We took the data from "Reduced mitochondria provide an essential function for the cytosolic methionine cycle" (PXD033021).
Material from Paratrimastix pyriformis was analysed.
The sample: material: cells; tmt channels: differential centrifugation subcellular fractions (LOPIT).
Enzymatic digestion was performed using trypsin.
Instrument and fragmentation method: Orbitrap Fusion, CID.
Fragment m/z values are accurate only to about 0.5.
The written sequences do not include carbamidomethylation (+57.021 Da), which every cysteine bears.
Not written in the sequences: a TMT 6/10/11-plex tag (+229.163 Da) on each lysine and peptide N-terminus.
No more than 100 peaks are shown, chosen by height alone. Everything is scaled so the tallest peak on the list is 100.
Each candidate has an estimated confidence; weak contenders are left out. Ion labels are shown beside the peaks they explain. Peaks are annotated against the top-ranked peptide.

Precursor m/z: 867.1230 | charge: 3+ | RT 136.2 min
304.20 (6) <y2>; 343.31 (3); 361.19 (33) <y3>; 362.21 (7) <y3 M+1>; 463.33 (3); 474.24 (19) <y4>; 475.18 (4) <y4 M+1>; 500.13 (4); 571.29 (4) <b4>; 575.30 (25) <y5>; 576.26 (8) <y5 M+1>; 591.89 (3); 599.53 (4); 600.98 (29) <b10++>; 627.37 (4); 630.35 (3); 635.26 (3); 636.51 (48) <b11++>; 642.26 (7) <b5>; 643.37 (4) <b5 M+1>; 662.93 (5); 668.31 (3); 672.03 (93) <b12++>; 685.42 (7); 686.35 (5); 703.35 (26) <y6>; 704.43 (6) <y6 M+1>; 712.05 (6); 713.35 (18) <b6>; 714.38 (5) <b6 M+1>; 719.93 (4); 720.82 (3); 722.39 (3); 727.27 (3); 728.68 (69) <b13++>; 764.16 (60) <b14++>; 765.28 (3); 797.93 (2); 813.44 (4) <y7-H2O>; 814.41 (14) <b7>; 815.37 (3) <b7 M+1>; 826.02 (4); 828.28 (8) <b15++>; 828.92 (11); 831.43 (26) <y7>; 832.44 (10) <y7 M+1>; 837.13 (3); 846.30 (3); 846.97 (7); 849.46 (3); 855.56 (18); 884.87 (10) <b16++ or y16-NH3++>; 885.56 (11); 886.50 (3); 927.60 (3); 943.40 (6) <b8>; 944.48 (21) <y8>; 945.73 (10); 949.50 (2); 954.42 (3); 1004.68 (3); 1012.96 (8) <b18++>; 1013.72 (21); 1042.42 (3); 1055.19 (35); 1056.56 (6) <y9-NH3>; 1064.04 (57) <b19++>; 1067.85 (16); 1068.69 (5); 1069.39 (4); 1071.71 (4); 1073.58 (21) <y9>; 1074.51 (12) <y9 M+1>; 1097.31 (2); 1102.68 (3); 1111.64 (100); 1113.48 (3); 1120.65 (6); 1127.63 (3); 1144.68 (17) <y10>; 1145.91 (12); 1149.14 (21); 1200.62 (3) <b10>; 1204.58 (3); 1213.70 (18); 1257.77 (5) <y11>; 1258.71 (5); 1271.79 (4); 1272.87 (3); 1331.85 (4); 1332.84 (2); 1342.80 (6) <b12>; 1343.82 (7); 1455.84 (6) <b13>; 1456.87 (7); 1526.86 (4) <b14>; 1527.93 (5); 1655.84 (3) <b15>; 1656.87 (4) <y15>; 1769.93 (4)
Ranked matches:
* AAQAAATEQEAALAELQQTLGER, secure
Mods: only the fixed ones
Precursor mass error: +0.8 ppm
Share of listed intensity explained: 62%
Backbone bonds with an ion: 17 of 22
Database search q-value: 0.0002
Precursor neutral mass: 2598.347 Da
Residues the ladder does not order: A1-A4, Q9-E10, E22-R23